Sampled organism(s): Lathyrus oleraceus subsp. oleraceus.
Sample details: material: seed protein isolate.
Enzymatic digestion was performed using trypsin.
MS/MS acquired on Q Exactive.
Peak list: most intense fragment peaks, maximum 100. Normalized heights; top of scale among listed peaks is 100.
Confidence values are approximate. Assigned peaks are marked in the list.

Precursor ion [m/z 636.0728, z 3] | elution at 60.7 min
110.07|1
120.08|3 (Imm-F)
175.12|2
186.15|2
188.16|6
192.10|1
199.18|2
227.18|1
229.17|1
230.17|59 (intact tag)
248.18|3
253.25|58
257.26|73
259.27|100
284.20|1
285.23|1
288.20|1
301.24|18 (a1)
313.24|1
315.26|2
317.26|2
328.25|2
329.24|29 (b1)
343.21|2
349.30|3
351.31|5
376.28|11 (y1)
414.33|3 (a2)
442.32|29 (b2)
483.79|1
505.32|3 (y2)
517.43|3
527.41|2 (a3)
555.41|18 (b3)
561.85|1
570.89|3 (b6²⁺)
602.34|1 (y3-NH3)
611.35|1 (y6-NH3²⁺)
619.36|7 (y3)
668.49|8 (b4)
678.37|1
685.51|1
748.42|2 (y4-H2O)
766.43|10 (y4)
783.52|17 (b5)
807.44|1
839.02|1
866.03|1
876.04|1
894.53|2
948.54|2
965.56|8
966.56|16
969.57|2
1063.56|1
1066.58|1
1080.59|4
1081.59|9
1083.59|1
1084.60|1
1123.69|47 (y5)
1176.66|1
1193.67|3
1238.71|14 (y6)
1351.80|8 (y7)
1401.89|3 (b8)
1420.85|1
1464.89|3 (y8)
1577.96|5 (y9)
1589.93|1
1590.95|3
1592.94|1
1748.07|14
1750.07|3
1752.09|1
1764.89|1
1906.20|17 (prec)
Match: [+229.1629]-VLILN[+0.9840]K[+229.1629]FNEK[+229.1629] 99%
Error: +3.0 ppm
Share of listed intensity explained: 47%
Backbone bonds with an ion: 9 of 9
Neutral mass: 1905.197 Da
Order taken from the database: none